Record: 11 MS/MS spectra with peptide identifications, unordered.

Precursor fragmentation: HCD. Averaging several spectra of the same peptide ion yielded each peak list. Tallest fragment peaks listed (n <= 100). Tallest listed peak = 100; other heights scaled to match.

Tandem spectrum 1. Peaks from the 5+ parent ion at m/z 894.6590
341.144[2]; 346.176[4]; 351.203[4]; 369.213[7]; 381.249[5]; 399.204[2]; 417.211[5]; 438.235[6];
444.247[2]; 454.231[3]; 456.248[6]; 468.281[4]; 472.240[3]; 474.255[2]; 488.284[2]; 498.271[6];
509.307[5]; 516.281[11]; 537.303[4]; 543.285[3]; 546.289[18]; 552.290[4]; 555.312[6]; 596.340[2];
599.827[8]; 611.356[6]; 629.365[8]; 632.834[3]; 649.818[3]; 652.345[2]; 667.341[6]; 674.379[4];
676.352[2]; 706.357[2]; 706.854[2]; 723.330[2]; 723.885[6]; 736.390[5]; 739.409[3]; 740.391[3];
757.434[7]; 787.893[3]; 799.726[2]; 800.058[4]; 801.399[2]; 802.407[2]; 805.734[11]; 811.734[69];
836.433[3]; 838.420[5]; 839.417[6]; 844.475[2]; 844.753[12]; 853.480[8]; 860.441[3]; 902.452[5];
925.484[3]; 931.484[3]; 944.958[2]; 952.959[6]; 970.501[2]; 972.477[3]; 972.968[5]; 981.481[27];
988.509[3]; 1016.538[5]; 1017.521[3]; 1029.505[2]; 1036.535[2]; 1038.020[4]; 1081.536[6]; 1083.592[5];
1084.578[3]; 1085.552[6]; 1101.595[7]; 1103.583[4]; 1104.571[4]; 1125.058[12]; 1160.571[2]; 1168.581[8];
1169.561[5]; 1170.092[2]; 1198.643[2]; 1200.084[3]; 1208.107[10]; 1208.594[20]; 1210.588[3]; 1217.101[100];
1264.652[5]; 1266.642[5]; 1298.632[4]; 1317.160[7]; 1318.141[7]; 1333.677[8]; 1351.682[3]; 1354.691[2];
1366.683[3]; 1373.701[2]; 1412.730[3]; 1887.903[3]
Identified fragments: 546.289 (y5), 674.379 (y6), 925.484 (y8), 1298.632 (y11), 649.818 (y11++), 706.357 (y12++), 787.893 (y13++), 838.420 (y14++), 902.452 (y15++), 952.959 (y16++), 981.481 (y17++), 1038.020 (y18++), 1081.536 (y19++), 1125.058 (y20++), 1168.581 (y21++), 1217.101 (y22++), 811.734 (y22+++), 1266.642 (y23++), 844.753 (y23+++), 1317.160 (y24++), 1366.683 (y25++), 346.176 (b3), 417.211 (b4), 516.281 (b5), 629.365 (b6), 757.434 (b7), 844.475 (b8), 931.484 (b9), 988.509 (b10), 1101.595 (b11), 1264.652 (b12), 1351.682 (b13), 454.231 (y8-H2O++), 1887.903 (y16-NH3), 972.477 (y17-H2O++), 972.968 (y17-NH3++), 1029.505 (y18-NH3++), 1208.107 (y22-H2O++), 1208.594 (y22-NH3++), 399.204 (b4-H2O), 498.271 (b5-H2O), 611.356 (b6-H2O), 739.409 (b7-H2O), 740.391 (b7-NH3), 970.501 (b10-H2O), 1083.592 (b11-H2O), 1084.578 (b11-NH3), 1333.677 (b13-H2O), 488.284 (a5), 381.249 (internal-PAVL), 472.240 (internal-PSSSL), 509.307 (internal-PAVLQ), 596.340 (internal-PAVLQS), 706.854 (y12++ iso1)
Top candidate: TFPAVLQSSGLYSLSSVVTVPSSSLGTQTYIC[+57.0215]NVNHKPSNTK, almost certain, 99%
Chemical formula: C196H314N52O65S

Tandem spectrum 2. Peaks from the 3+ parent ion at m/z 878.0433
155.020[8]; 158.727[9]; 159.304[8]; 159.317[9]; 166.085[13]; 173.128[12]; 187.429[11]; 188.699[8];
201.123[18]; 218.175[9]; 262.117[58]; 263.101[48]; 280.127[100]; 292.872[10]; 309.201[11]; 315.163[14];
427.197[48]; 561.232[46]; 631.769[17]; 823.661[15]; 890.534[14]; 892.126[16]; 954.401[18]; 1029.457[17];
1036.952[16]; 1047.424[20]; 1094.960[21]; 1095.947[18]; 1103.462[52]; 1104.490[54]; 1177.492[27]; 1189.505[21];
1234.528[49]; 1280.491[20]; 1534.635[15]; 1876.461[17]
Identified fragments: 166.085 (y1), 280.127 (y2), 427.197 (y3), 1189.505 (y9), 201.123 (b2), 315.163 (b3), 561.232 (b5), 1103.462 (b19++), 262.117 (y2-H2O), 263.101 (y2-NH3), 1094.960 (b19-NH3++), 173.128 (a2)
Top candidate: VTNMDPADTATYYC[+57.0215]ARDM[+15.9949]IFNF, highly likely, 90%
Chemical formula: C114H166N28O38S3

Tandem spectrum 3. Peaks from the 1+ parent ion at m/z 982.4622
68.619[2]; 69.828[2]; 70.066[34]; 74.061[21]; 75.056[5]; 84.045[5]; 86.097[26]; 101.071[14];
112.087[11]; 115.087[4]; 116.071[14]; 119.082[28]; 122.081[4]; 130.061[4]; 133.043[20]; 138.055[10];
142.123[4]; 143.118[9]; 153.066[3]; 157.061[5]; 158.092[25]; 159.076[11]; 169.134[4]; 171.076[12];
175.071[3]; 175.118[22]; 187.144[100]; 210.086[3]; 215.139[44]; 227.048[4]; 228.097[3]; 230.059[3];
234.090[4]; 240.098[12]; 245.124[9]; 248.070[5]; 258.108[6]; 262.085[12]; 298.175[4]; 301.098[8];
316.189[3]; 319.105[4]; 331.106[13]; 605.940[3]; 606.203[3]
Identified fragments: 175.118 (y1), 215.139 (b2), 316.189 (b3), 74.061 (a1), 187.144 (a2), 301.098 (internal-C[+57.0215]SA-H2O), 319.105 (internal-C[+57.0215]SA), 86.097 (imm. L/I), 112.087 (imm. R-NH3), 133.043 (imm. C(cam))
Top candidate: TITC[+57.0215]SASSR, highly likely, 90%
Chemical formula: C37H67N13O16S

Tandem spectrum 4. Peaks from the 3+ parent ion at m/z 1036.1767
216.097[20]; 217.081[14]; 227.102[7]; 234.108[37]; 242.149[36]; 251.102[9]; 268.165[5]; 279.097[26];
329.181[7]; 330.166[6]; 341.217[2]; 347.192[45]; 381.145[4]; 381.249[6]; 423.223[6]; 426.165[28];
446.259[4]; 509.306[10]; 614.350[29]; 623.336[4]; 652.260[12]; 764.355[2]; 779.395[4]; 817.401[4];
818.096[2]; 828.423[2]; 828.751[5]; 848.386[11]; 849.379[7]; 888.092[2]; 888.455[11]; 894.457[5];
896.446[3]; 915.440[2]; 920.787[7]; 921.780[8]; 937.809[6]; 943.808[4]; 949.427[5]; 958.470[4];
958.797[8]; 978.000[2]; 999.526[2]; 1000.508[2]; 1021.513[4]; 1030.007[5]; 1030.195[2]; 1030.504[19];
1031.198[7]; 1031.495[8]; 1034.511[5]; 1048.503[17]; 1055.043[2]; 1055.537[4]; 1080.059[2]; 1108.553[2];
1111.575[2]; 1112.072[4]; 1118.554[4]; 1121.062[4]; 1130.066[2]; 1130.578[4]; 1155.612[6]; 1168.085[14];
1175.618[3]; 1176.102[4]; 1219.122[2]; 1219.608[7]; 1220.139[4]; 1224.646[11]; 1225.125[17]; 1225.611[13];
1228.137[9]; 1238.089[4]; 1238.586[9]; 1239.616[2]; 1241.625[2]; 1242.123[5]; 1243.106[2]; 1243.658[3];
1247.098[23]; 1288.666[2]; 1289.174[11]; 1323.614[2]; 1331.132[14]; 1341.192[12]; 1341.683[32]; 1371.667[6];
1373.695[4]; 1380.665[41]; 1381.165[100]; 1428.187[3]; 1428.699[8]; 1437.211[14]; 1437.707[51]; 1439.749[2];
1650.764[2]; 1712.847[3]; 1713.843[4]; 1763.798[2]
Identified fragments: 234.108 (y2), 347.192 (y3), 446.259 (y4), 614.350 (y6), 999.526 (y9), 1155.612 (y11), 1030.007 (y20++), 1130.066 (y22++), 1228.137 (y24++), 1341.192 (y26++), 894.457 (y26+++), 279.097 (b2), 426.165 (b3), 652.260 (b5), 848.386 (b7), 949.427 (b8), 1048.503 (b9), 1247.098 (b23++), 1331.132 (b25++), 1380.665 (b26++), 1437.211 (b27++), 216.097 (y2-H2O), 217.081 (y2-NH3), 329.181 (y3-H2O), 330.166 (y3-NH3), 1224.646 (y12-H2O), 1225.611 (y12-NH3), 1439.749 (y14-NH3), 1021.513 (y20-NH3++), 1121.062 (y22-H2O++), 1219.122 (y24-H2O++), 1219.608 (y24-NH3++), 1238.089 (b23-H2O++), 1238.586 (b23-NH3++), 1371.667 (b26-H2O++), 1428.187 (b27-H2O++), 1428.699 (b27-NH3++), 251.102 (a2), 1030.504 (parent-NH3+++), 227.102 (internal-PE), 242.149 (internal-LQ), 268.165 (internal-PAV), 341.217 (internal-VLQ), 381.249 (internal-PAVL), 423.223 (internal-PEPV), 509.306 (internal-PAVLQ), 623.336 (internal-PEPVTV), 849.379 (b7 iso1), 1130.578 (y22++ iso1), 1341.683 (y26++ iso1), 1381.165 (b26++ iso1)
Top candidate: DYFPEPVTVSWNSGALTSGVHTFPAVLQS, almost certain, 99%
Chemical formula: C143H208N34O44

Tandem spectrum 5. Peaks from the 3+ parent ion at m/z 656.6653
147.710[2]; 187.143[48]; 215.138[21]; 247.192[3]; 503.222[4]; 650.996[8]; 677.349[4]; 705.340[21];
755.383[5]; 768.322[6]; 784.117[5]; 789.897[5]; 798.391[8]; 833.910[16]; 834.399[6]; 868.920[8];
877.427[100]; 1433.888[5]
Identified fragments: 768.322 (y7), 705.340 (y13++), 798.391 (y15++), 833.910 (y16++), 877.427 (y17++), 215.138 (b2), 868.920 (y17-NH3++), 187.143 (a2), 834.399 (y16++ iso1)
Top candidate: TLSASVGDRVTITC[+57.0215]SASSR, highly likely, 90%
Chemical formula: C78H138N26O31S

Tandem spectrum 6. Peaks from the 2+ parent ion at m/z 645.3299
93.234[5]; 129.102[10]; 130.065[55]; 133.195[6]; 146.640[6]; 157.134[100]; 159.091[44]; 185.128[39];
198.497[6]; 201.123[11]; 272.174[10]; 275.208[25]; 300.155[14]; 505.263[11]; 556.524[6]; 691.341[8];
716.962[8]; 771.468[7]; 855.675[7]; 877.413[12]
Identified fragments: 275.208 (y2), 505.263 (y4), 691.341 (y5), 877.413 (y6), 185.128 (b2), 300.155 (b3), 129.102 (y1-H2O), 157.134 (a2), 159.091 (imm. W)
Top candidate: LADIWWDDKK, almost certain, 99%
Chemical formula: C61H88N14O17

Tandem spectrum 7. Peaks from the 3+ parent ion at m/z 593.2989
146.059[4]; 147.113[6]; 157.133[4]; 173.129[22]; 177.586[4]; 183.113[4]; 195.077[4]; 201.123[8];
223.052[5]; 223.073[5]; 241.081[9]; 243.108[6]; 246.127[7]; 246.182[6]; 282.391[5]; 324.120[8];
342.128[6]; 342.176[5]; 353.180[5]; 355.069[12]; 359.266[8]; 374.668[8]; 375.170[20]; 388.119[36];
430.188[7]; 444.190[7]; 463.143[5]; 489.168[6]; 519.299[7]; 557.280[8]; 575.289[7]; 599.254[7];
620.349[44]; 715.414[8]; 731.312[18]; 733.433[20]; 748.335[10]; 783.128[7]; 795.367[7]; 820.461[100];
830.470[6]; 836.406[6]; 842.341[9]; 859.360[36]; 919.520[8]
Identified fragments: 147.113 (y1), 246.182 (y2), 359.266 (y3), 519.299 (y4), 620.349 (y5), 733.433 (y6), 820.461 (y7), 919.520 (y8), 241.081 (b2), 388.119 (b3), 489.168 (b4), 731.312 (b6), 859.360 (b7), 430.188 (b7++), 715.414 (y6-H2O), 223.073 (b2-H2O), 324.120 (b3-CH4SO), 599.254 (b5-H2O), 795.367 (b7-CH4SO), 842.341 (b7-NH3), 173.129 (internal-SL-CO), 183.113 (internal-SL-H2O), 201.123 (internal-SL), 243.108 (internal-NQ), 342.176 (internal-NQV), 375.170 (internal-LTC[+57.0215])
Top candidate: E[-18.0106]EM[+15.9949]TKNQVSLTC[+57.0215]LVK, almost certain, 99%
Chemical formula: C74H128N20O26S2

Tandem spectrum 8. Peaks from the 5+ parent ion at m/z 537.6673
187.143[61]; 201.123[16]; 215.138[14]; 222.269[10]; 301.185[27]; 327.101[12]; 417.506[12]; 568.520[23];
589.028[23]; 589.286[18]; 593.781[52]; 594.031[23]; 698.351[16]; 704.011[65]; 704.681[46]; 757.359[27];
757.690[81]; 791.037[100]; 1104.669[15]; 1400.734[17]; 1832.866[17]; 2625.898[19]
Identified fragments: 301.185 (y3), 704.011 (y18+++), 791.037 (y20+++), 201.123 (b2), 757.359 (b14++)
Top candidate: VTITC[+57.0215]SASSRVGYMHWYQQKPGK, highly likely, 90%
Chemical formula: C118H182N34O34S2

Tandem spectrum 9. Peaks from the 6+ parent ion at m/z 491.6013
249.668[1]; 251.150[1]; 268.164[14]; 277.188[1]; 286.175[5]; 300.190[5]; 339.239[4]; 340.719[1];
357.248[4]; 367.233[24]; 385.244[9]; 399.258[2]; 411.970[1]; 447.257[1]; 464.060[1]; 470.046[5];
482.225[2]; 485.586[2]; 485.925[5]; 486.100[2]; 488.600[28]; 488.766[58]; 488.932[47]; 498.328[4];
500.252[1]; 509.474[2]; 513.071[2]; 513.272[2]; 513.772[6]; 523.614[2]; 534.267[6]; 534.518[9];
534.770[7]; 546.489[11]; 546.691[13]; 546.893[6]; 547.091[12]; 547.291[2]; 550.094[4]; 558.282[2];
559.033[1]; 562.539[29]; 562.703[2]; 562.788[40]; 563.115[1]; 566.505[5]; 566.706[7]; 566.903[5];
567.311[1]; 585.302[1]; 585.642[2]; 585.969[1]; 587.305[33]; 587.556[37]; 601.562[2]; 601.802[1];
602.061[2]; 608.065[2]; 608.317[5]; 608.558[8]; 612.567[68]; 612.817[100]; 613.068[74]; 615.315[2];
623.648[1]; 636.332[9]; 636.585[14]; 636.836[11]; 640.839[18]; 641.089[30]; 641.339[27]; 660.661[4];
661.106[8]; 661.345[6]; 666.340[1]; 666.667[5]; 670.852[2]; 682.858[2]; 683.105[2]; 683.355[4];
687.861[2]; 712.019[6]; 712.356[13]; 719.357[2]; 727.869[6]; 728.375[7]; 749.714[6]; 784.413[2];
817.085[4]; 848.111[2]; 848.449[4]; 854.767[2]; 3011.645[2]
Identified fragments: 447.257 (y4), 513.772 (y8++), 670.852 (y11++), 727.869 (y12++), 485.586 (y12+++), 784.413 (y13++), 585.302 (y14+++), 623.648 (y15+++), 666.340 (y16+++), 712.019 (y17+++), 749.714 (y18+++), 286.175 (b3), 385.244 (b4), 498.328 (b5), 719.357 (y12-NH3++), 268.164 (b3-H2O), 367.233 (b4-H2O), 357.248 (a4), 488.600 (parent-H2O^6), 488.766 (parent-NH3^6), 488.932 (parent-NH3^6 iso1), 585.642 (y14+++ iso1), 585.969 (y14+++ iso2), 712.356 (y17+++ iso1), 728.375 (y12++ iso1)
Top candidate: VVSVLTVLHQDWLNGKEYKC[+57.0215]KVSNK, almost certain, 99%
Chemical formula: C132H214N36O38S

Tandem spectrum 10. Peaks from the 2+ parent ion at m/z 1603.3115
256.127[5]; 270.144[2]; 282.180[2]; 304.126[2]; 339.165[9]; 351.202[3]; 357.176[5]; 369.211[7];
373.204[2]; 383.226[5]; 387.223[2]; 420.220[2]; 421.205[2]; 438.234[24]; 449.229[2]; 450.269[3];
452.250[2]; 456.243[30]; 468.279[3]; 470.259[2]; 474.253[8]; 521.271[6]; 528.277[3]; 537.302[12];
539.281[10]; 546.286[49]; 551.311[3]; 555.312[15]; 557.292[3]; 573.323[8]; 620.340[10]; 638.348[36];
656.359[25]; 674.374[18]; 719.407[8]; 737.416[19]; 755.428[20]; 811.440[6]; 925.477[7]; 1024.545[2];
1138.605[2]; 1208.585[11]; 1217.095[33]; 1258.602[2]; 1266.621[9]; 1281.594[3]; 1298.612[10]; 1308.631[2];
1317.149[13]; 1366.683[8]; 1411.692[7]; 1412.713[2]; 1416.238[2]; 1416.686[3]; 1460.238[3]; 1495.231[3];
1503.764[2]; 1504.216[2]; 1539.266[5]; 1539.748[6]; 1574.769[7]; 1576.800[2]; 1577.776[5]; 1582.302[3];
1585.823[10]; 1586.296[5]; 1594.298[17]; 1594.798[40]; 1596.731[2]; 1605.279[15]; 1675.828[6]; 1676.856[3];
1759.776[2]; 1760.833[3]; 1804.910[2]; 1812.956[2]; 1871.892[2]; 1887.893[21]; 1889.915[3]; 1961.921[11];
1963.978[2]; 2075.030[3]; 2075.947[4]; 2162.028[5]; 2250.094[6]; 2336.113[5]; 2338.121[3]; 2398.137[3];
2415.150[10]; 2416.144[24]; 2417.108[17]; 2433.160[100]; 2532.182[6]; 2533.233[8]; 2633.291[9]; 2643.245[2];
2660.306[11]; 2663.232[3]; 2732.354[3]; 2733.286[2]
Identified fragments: 449.229 (y4), 546.286 (y5), 811.440 (y7), 925.477 (y8), 1024.545 (y9), 1138.605 (y10), 1298.612 (y11), 1411.692 (y12), 1574.769 (y13), 1675.828 (y14), 1961.921 (y17), 2075.030 (y18), 2162.028 (y19), 2336.113 (y21), 2433.160 (y22), 1217.095 (y22++), 2633.291 (y24), 1317.149 (y24++), 2732.354 (y25), 1366.683 (y25++), 1416.238 (y26++), 474.253 (b5), 573.323 (b6), 674.374 (b7), 2532.182 (b24), 1266.621 (b24++), 2660.306 (b25), 528.277 (y5-H2O), 1281.594 (y11-NH3), 1887.893 (y16-NH3), 2415.150 (y22-H2O), 2416.144 (y22-NH3), 1208.585 (y22-NH3++), 1308.631 (y24-NH3++), 270.144 (b3-H2O), 357.176 (b4-H2O), 456.243 (b5-H2O), 555.312 (b6-H2O), 656.359 (b7-H2O), 755.428 (b8-H2O), 2643.245 (b25-NH3), 1594.298 (parent-H2O++), 1594.798 (parent-NH3++), 373.204 (internal-SSVV), 387.223 (internal-LSSV), 1412.713 (y12 iso1), 1676.856 (y14 iso1), 2417.108 (y22-NH3 iso1)
Top candidate: SLSSVVTVPSSSLGTQTYIC[+57.0215]NVNHKPSNTK, almost certain, 99%
Chemical formula: C136H225N39O48S

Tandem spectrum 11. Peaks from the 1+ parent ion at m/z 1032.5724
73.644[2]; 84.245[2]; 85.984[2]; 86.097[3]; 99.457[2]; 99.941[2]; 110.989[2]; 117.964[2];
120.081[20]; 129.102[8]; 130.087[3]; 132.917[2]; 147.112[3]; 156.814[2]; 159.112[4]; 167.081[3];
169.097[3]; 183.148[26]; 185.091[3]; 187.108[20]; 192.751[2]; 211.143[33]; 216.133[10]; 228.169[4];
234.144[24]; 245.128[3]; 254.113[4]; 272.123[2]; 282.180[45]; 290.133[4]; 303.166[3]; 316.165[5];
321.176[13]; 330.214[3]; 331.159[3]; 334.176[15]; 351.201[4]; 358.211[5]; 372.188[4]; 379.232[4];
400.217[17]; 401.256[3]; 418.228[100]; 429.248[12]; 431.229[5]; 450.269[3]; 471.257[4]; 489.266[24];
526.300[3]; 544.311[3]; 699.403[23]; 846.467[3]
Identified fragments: 147.112 (y1), 234.144 (y2), 321.176 (y3), 418.228 (y4), 489.266 (y5), 699.403 (y7), 846.467 (y8), 187.108 (b2), 334.176 (b3), 431.229 (b4), 544.311 (b5), 129.102 (y1-H2O), 216.133 (y2-H2O), 303.166 (y3-H2O), 400.217 (y4-H2O), 471.257 (y5-H2O), 526.300 (b5-H2O), 159.112 (a2), 167.081 (internal-PS-H2O), 169.097 (internal-AP), 183.148 (internal-PL-CO), 185.091 (internal-PS), 211.143 (internal-PL), 245.128 (internal-FP), 254.113 (internal-PSS-H2O), 272.123 (internal-PSS), 282.180 (internal-PLA), 358.211 (internal-FPL), 379.232 (internal-PLAP), 429.248 (internal-FPLA), 86.097 (imm. L/I), 120.081 (imm. F)
Top candidate: SVFPLAPSSK, almost certain, 99%
Chemical formula: C48H77N11O14